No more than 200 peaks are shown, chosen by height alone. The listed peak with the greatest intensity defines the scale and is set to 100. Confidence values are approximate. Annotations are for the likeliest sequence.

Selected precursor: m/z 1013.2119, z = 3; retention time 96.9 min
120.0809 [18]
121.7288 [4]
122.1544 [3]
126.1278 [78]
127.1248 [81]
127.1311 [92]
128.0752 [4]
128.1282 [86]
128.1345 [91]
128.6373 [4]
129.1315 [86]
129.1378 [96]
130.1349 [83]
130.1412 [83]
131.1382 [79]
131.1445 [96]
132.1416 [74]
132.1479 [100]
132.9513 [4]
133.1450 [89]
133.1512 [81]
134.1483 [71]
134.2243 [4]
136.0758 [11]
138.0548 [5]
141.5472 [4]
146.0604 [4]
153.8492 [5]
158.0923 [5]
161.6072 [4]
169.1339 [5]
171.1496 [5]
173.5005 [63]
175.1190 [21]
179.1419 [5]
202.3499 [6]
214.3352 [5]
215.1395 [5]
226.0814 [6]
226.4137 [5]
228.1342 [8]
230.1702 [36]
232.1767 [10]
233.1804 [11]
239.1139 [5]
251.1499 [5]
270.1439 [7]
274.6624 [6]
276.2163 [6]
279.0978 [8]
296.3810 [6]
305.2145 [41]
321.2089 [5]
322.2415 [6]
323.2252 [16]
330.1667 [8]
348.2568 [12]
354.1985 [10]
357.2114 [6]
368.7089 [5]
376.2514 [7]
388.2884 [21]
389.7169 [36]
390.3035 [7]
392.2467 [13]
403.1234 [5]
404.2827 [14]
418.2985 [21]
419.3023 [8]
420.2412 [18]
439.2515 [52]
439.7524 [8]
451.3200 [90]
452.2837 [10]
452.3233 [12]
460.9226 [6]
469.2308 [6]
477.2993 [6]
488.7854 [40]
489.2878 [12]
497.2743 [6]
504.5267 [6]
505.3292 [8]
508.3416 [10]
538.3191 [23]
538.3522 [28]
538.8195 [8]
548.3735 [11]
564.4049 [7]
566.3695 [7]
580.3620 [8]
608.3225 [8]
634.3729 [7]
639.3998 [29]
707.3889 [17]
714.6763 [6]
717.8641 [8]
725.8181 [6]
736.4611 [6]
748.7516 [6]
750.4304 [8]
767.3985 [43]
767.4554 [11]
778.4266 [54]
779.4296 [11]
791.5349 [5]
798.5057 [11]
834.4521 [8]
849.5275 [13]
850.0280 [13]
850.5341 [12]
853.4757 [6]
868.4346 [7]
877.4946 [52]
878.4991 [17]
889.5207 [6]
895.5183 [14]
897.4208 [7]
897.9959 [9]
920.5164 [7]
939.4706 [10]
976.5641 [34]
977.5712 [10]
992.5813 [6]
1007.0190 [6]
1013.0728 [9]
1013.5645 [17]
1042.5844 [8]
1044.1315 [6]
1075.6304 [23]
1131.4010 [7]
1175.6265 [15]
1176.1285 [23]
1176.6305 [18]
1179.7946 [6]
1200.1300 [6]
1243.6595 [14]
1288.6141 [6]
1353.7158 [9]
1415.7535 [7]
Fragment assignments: 120.0809 = immonium F, 126.1278 = tag reporter, 127.1248 = tag reporter, 127.1311 = tag reporter, 128.1282 = tag reporter, 128.1345 = tag reporter, 129.1315 = tag reporter, 129.1378 = tag reporter, 130.1349 = tag reporter, 130.1412 = tag reporter, 131.1382 = tag reporter, 131.1445 = tag reporter, 132.1416 = tag reporter, 132.1479 = tag reporter, 133.1450 = tag reporter, 133.1512 = tag reporter, 134.1483 = tag reporter, 136.0758 = immonium Y, 305.2145 = tag ion, 330.1667 = internal DIT, 392.2467 = a(1), 420.2412 = b(1), 451.3200 = y(1), 452.3233 = y(1) M+1, 538.3522 = y(2), 608.3225 = b(3), 639.3998 = y(3), 707.3889 = b(4), 750.4304 = y(4)-NH3, 767.4554 = y(4), 778.4266 = b(5), 779.4296 = b(5) M+1, 834.4521 = y(12)-NH3 2+, 877.4946 = b(6), 878.4991 = b(6) M+1, 895.5183 = y(5), 976.5641 = b(7), 977.5712 = b(7) M+1, 1042.5844 = y(6), 1075.6304 = b(8), 1243.6595 = y(8), 1353.7158 = b(10)
Top candidate: [+304.2071]-DSTVAVVVYDITNLNSFQQTSK[+304.2071] 99%
Theoretical neutral mass: 3036.6265 Da
Bond coverage: 15 of 21
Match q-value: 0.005
Protein match: RAB6B, member RAS oncogene family (Rab6b, A0ABK0LP34)
Position in protein: 85-106
Organism: Rattus norvegicus
Measured neutral mass: 3036.614 Da

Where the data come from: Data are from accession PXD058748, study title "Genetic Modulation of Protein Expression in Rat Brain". Sampled organism(s): Rattus norvegicus. Sample details: material: whole brain. Digestion: trypsin. How were the spectra acquired? On Orbitrap Fusion, using HCD.